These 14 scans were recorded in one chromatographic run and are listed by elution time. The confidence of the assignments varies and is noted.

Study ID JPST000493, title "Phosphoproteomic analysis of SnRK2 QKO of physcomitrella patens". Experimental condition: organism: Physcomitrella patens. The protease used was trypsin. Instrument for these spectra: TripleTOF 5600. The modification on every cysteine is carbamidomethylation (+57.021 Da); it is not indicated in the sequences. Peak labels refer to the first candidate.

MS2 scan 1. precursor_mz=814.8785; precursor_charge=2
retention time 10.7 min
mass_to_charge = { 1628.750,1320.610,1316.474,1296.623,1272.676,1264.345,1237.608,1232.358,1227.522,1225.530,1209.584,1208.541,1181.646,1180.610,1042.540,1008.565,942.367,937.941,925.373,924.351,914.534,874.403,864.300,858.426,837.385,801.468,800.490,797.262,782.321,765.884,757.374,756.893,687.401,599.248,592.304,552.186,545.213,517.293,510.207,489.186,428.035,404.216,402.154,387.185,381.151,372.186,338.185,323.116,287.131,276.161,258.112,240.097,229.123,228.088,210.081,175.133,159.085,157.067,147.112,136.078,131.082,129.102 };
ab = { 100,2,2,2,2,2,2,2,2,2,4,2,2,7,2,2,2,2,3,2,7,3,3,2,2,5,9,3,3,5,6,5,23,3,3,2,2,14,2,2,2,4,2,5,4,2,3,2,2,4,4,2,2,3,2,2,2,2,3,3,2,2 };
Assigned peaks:
ion	m/z
y1	147.11
y3	404.22
y4	517.29
y6	687.40
y7	800.49
y8	914.53
y10	1209.58
y11	1296.62
b9	942.37
b12	1225.53
y1-H2O	129.10
y3-NH3	387.19
b5-H2O	402.15
b6-H3PO4	489.19
b9-H2O	924.35
b12-NH3	1208.54
a2	131.08
prec-H3PO4 2+	765.88
prec	1628.75
Rank 1: GTSSSS[Phospho]QNIGLLQEK (very likely); alternatively GTSSS[Phospho]SQNIGLLQEK (long shot)

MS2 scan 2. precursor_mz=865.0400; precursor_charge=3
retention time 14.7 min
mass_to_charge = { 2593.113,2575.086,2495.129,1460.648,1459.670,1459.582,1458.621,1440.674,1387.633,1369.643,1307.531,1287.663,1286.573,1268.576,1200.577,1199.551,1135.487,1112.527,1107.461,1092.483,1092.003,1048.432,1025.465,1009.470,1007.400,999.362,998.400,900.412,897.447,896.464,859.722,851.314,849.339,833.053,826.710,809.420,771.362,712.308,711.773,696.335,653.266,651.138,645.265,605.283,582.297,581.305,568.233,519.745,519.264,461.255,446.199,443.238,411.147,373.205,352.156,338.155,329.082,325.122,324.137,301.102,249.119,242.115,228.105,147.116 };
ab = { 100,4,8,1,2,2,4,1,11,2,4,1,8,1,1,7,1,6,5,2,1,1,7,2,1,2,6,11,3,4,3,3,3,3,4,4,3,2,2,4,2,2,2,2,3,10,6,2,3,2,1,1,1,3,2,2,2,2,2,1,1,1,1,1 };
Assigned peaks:
ion	m/z
y5	581.31
y6	696.34
y7	809.42
y8	896.46
y10	1112.53
y11	1199.55
y12	1286.57
y13	1387.63
y20 2+	1092.00
y21 2+	1135.49
b3	411.15
b5	653.27
b8	998.40
b9 2+	568.23
b11	1307.53
b15 2+	849.34
y12-H2O	1268.58
y13-H2O	1369.64
y14-H2O	1440.67
b7-H3PO4	771.36
b7-H2O	851.31
b8-H3PO4	900.41
b11-H3PO4 2+	605.28
b11-H2O 2+	645.27
b19-H2O 2+	1048.43
prec	2593.11
Rank 1: S[Phospho]RSLESEEHATSSSESLDTFASR (toss-up); alternatively SRS[Phospho]LESEEHATSSSESLDTFASR (long shot)

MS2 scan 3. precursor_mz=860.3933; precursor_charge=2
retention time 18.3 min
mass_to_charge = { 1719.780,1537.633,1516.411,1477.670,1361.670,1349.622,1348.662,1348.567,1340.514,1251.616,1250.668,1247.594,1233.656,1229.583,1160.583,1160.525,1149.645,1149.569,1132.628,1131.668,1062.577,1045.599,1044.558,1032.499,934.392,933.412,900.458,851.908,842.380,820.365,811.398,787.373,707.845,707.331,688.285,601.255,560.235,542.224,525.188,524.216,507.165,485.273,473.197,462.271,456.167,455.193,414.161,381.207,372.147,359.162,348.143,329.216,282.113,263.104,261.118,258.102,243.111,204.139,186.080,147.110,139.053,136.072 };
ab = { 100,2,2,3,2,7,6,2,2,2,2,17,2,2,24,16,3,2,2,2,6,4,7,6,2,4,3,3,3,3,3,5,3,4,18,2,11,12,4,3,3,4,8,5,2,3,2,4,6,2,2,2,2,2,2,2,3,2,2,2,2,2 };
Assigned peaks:
ion	m/z
y5	601.26
y6	688.29
y7	787.37
y8	900.46
y10	1160.58
y11	1247.59
y12	1348.66
y13	1477.67
b3	243.11
b4	372.15
b5	473.20
b6	560.24
b10	1032.50
y3-H3PO4	329.22
y10-H3PO4	1062.58
y11-H2O	1229.58
y12-H3PO4	1250.67
b5-H2O	455.19
b5-NH3	456.17
b6-H2O	542.22
prec-H3PO4 2+	811.40
prec	1719.78
Rank 1: GGQETSPYLVSSSS[Phospho]LK (likely); alternatively GGQETSPYLVSSS[Phospho]SLK (long shot); alternatively GGQETSPYLVSS[Phospho]SSLK (long shot)

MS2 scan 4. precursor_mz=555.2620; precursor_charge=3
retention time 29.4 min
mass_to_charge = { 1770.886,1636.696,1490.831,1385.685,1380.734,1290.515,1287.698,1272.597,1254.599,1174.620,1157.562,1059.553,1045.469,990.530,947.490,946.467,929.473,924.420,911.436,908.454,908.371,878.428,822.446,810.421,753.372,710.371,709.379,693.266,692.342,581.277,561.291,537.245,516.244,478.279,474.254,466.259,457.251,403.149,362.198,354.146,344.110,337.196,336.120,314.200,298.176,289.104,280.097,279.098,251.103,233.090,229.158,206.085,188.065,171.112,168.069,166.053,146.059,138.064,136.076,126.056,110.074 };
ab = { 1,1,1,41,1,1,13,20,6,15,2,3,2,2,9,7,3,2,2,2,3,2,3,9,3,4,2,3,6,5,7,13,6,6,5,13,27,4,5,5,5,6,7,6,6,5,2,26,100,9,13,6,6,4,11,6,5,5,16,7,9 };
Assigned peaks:
ion	m/z
y2	229.16
y6	692.34
y9	1045.47
y12	1272.60
y13	1385.69
b2	279.10
y3-H3PO4	298.18
y5-H3PO4	466.26
y7-H3PO4	709.38
y9-H3PO4	947.49
y9-H3PO4 2+	474.25
y12-H3PO4	1174.62
y12-H2O	1254.60
y13-H3PO4	1287.70
a2	251.10
int IG	171.11
immonium H	110.07
immonium Y	136.08
Rank 1: DYIGGIHTDKPAS[Phospho]PL (near certain)

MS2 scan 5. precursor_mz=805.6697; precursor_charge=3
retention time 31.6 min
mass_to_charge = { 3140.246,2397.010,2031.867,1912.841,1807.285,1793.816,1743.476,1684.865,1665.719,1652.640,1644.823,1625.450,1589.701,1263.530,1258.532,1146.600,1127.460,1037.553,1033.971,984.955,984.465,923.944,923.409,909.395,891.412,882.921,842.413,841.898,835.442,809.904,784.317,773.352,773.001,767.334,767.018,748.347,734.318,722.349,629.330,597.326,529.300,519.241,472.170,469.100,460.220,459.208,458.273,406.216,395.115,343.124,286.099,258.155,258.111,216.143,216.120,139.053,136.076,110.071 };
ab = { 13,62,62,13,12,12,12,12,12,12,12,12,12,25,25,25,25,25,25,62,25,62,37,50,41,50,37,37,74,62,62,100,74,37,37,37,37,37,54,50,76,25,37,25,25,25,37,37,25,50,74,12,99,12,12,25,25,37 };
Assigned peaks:
ion	m/z
y6	722.35
y7	835.44
y10 2+	629.33
y19 3+	734.32
b3	286.10
b4	343.12
b5	472.17
y2-CH4SO	258.16
y4-CH4SO	458.27
y10-CH4SO 2+	597.33
y15-H3PO4 2+	841.90
a3	258.11
prec-H3PO4 3+	773.00
immonium H	110.07
immonium Y	136.08
Rank 1: [Acetyl]-GDAGEYS[Phospho]SGPDRHELEASLM[Oxidation]R (toss-up); alternatively [Acetyl]-GDAGEYSS[Phospho]GPDRHELEASLM[Oxidation]R (toss-up)

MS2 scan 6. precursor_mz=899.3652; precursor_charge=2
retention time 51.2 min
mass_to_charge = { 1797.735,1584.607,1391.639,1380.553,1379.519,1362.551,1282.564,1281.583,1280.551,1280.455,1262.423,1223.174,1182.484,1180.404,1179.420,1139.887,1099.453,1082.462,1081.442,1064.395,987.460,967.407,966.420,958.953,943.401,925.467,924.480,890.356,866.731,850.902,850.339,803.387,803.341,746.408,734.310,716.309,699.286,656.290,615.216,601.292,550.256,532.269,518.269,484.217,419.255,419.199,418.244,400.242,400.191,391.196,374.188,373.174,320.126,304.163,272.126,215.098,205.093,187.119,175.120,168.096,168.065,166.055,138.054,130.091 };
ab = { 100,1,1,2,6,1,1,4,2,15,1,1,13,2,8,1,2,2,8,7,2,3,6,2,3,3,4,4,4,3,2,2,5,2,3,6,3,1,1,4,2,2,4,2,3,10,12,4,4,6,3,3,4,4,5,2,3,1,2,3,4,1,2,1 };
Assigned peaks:
ion	m/z
y1	175.12
y2	304.16
y4	532.27
y8	1064.40
y9	1179.42
y10	1280.46
y11	1379.52
b3	272.13
b4	419.20
b5	518.27
b10	1099.45
y6-H3PO4	716.31
y7-H3PO4	803.34
y10-H3PO4	1182.48
y11-H3PO4	1281.58
b6-H2O	601.29
b9-H2O	966.42
b10-H2O	1081.44
a4	391.20
prec-H2O 2+	890.36
prec	1797.74
int DGF	320.13
Rank 1: VDGFVTDYSDS[Phospho]DLER (near certain)

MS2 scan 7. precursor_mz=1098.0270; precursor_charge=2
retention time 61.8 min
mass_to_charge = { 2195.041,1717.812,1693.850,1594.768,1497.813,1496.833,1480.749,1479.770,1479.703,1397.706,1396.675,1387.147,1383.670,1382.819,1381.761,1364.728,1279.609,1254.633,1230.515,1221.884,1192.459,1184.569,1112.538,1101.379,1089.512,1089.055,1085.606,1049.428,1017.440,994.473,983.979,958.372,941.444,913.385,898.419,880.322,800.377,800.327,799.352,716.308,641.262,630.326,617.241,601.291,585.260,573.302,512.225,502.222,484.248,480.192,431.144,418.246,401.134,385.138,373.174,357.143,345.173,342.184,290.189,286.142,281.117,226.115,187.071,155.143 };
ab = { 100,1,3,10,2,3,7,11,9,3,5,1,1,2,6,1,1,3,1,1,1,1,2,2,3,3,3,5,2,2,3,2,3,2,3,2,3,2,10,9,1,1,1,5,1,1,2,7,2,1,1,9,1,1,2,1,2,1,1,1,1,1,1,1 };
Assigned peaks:
ion	m/z
y7	799.35
y8	898.42
y10	1112.54
y12	1254.63
y14	1479.77
y15	1594.77
y16	1693.85
y19 2+	983.98
b5	502.22
b6	601.29
b7	716.31
b14	1396.68
y9-NH3	994.47
y11-H3PO4	1085.61
y14-H3PO4	1381.76
b13-H2O	1279.61
prec-NH3 2+	1089.51
prec	2195.04
int DAV	286.14
int SDAV	373.17
Rank 1: VESDAVDPQAATLVSAES[Phospho]VVK (likely); alternatively VESDAVDPQAATLVS[Phospho]AESVVK (long shot)

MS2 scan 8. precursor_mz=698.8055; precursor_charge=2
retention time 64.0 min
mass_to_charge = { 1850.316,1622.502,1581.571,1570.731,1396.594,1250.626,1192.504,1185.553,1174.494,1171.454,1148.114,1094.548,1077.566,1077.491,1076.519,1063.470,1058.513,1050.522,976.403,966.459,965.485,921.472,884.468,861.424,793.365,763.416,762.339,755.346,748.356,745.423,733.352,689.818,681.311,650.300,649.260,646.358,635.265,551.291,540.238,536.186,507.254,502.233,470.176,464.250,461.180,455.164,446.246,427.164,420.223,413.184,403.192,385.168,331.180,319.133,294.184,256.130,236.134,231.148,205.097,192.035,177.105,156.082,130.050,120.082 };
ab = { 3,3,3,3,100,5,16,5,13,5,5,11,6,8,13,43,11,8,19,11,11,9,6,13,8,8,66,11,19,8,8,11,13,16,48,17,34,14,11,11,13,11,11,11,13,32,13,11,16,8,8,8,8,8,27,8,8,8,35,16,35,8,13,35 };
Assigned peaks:
ion	m/z
y2	294.18
y3	461.18
y5	649.26
y6	762.34
y7	861.42
y9	1063.47
y10	1192.50
b2	205.10
b6	635.27
b7	748.36
y4-H3PO4	464.25
y5-H3PO4	551.29
y9-H3PO4	965.49
y10-H3PO4	1094.55
y10-H2O	1174.49
a2	177.11
immonium F	120.08
Rank 1: GFESDVLSTS[Phospho]FK (near certain)

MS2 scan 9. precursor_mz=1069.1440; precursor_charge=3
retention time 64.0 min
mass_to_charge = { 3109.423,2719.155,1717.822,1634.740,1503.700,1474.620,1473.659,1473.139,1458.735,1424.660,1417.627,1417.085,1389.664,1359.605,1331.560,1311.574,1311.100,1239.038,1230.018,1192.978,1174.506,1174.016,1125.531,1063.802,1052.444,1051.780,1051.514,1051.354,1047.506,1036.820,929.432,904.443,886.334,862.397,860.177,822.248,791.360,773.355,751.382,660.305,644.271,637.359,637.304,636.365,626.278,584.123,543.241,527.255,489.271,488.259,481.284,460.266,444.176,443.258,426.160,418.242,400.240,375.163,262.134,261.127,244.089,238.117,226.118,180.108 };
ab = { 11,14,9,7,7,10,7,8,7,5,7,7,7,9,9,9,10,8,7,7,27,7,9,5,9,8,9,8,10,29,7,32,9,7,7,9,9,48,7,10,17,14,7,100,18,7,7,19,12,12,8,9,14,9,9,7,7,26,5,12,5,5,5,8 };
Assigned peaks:
ion	m/z
y5	636.37
y6	751.38
y23 2+	1174.02
y27 2+	1359.61
y29 2+	1473.14
b2	261.13
b3	375.16
b4	488.26
b6	660.31
y15-H3PO4	1634.74
b5-H2O	527.26
Rank 1: IM[Oxidation]NLGDAQGTSGVAAALEGS[Phospho]DDEGVDPHLNR (toss-up); alternatively IM[Oxidation]NLGDAQGTS[Phospho]GVAAALEGSDDEGVDPHLNR (long shot); alternatively IM[Oxidation]NLGDAQGT[Phospho]SGVAAALEGSDDEGVDPHLNR (long shot)

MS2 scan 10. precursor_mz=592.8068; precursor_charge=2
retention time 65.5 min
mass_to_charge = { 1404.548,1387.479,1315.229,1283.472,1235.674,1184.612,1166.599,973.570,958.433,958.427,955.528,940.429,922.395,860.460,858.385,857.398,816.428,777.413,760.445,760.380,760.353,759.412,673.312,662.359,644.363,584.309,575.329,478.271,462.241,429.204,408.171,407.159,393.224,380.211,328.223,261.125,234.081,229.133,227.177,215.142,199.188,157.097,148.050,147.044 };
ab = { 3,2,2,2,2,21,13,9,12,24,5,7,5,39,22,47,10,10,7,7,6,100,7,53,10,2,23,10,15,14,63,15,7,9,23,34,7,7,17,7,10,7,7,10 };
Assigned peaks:
ion	m/z
y3	393.22
y5	673.31
y6	760.35
y7	857.40
y7 2+	429.20
y8	958.43
b2	227.18
b3	328.22
y2-NH3	229.13
y4-H3PO4	462.24
y5-H3PO4	575.33
y6-H3PO4	662.36
y7-H3PO4	759.41
y7-H3PO4 2+	380.21
y8-H3PO4	860.46
y8-H2O	940.43
y9-H3PO4	973.57
prec-NH3 2+	584.31
prec	1184.61
int LT	215.14
Rank 1: ILTPSIS[Phospho]FAR (near certain)

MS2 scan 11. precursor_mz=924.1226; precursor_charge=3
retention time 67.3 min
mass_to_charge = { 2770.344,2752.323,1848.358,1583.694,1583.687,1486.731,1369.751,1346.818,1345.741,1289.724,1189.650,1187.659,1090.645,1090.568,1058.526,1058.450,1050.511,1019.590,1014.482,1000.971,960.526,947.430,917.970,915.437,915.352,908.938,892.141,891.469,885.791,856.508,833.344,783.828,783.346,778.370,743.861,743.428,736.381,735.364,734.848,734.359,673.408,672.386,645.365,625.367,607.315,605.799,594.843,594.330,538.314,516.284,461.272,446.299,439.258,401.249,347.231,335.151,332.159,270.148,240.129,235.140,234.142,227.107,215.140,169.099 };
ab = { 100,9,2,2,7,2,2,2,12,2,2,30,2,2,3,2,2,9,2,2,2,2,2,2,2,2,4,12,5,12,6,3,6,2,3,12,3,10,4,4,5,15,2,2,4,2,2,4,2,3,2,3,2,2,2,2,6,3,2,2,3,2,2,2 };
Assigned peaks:
ion	m/z
y2	234.14
y3	347.23
y4	446.30
y6	672.39
y7	743.43
y8	856.51
y9	1019.59
y11	1187.66
y11 2+	594.33
y13	1345.74
b7	833.34
b14	1583.69
b18 2+	1014.48
y4-NH3 2+	215.14
b3-H3PO4	270.15
b6-H3PO4	607.32
b9-H3PO4	960.53
b14-H2O 2+	783.35
b14-NH3 2+	783.83
b17-H3PO4 2+	908.94
prec-H3PO4 3+	891.47
prec	2770.34
int PAY	332.16
int PAYIA	516.28
Rank 1: S[Phospho]SLLHSQPKS[Phospho]TVGTPAYIAPEVLSK (long shot); alternatively SS[Phospho]LLHSQPKS[Phospho]TVGTPAYIAPEVLSK (long shot); alternatively S[Phospho]SLLHSQPKST[Phospho]VGTPAYIAPEVLSK (long shot); alternatively SSLLHS[Phospho]QPKS[Phospho]TVGTPAYIAPEVLSK (long shot)

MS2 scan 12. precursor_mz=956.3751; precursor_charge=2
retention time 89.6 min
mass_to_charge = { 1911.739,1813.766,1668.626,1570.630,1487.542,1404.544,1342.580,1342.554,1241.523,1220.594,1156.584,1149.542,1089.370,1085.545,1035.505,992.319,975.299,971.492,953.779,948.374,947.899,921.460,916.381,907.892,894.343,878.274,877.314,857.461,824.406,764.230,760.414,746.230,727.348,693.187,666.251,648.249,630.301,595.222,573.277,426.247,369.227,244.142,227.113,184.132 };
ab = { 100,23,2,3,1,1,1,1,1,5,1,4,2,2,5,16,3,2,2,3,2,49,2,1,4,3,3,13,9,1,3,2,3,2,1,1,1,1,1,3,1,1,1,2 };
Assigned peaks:
ion	m/z
y12	1404.54
y14	1668.63
b2	244.14
b11 2+	666.25
y14-H3PO4	1570.63
b2-NH3	227.11
b5-H3PO4	573.28
b6-H3PO4	630.30
prec	1911.74
Rank 1: SRPS[Phospho]YGEEESEEGGYR (very likely); alternatively SRPSYGEEES[Phospho]EEGGYR (long shot)

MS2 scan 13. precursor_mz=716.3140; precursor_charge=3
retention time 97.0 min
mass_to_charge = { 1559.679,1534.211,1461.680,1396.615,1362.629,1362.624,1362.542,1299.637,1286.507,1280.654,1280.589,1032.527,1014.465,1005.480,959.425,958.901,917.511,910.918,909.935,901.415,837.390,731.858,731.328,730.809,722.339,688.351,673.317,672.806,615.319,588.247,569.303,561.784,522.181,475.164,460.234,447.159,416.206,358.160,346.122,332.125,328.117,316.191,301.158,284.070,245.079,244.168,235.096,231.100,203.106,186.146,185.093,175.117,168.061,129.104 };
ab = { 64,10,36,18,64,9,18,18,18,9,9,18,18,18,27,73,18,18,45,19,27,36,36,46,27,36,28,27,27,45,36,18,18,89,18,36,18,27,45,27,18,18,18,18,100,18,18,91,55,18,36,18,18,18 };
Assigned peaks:
ion	m/z
y1	175.12
y8	1014.47
y12 2+	730.81
y13	1559.68
y15 2+	901.42
y16 2+	958.90
b2	231.10
b3	346.12
b4	475.16
b5	588.25
y12-H3PO4	1362.63
y12-CH4SO	1396.62
y13-H3PO4	1461.68
y16-H3PO4 2+	909.94
b3-H2O	328.12
a2	203.11
int PS	185.09
int ED	245.08
int PSM[Oxidation]	332.13
int DEI	358.16
Rank 1: TEDEIVPSM[Oxidation]DTQES[Phospho]SVKR (toss-up); alternatively TEDEIVPSM[Oxidation]DTQESS[Phospho]VKR (long shot); alternatively TEDEIVPSM[Oxidation]DT[Phospho]QESSVKR (long shot)

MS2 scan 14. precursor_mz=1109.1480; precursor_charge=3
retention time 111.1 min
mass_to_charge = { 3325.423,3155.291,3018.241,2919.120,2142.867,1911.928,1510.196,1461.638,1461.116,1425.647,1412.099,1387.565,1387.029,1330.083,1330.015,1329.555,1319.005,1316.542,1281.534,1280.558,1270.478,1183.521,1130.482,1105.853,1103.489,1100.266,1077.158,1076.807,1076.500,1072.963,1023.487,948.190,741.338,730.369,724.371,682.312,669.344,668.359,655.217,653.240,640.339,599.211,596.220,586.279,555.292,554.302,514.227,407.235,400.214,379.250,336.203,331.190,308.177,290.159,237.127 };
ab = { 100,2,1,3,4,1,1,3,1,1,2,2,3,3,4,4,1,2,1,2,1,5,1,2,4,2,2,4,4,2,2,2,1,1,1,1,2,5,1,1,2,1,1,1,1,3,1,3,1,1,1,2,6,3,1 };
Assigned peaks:
ion	m/z
y3	331.19
y6	741.34
y19	2142.87
y24 2+	1329.56
y26	2919.12
y27	3018.24
y28	3155.29
b3	308.18
b4	407.24
b5	554.30
b6	668.36
b11	1183.52
y4-H3PO4	400.21
y7-H3PO4	730.37
y24-H3PO4 2+	1280.56
b3-H2O	290.16
prec-H3PO4 3+	1076.50
prec-NH3 3+	1103.49
int VHV	336.20
Rank 1: AVHVFNPESSDPSSSNQQNEDEVSSRS[Phospho]PSK (likely); alternatively AVHVFNPESSDPSSSNQQNEDEVSS[Phospho]RSPSK (long shot); alternatively AVHVFNPESSDPSSSNQQNEDEVS[Phospho]SRSPSK (long shot)